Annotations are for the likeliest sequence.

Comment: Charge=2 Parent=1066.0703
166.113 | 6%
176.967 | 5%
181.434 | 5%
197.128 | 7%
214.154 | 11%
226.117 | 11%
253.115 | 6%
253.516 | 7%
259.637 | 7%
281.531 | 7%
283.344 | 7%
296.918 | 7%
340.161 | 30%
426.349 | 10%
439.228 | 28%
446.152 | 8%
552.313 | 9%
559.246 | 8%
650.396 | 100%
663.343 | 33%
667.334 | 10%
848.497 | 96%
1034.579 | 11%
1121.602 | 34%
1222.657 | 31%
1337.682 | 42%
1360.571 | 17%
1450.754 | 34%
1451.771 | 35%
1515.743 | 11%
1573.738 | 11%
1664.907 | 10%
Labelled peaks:
| m/z | ion |
|---|---|
| 650.396 | y(6) |
| 848.497 | y(8) |
| 1034.579 | y(9) |
| 1121.602 | y(10) |
| 1222.657 | y(11) |
| 1337.682 | y(12) |
| 1450.754 | y(13) |
| 663.343 | b(6)-NH3 |
| 214.154 | a(2) |
| 226.117 | int(PQ) |
| 340.161 | int(PQN) |
| 439.228 | int(PQNV) |
| 552.313 | int(PQNVL) |
| 667.334 | int(PQNVLD) |
Assignment: QLPQNVLDTSWPTPPPALR picked at isotope +1 [strong, 85%] or another sequence or form [very weak, 15%]
Modified residues: none; Chemical formula: C97H152N26O28; Calculated mass: 2129.1269 Da; Source protein: Unconventional myosin-Ic (MYO1C, O00159); Protein positions: 823-841; Observed mass: 2130.126 Da (M+1 peak); Order taken from the database: Q1-V6, P12-T13, P14-R19

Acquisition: Species of origin: Homo sapiens. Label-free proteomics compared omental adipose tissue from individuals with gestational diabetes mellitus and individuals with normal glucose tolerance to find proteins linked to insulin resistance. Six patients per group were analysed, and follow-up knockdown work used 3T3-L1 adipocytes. Conditions of this sample: material: omental adipose tissue; method: label-free, Q Exactive. The protease used was trypsin. The peptide ions were fragmented by HCD.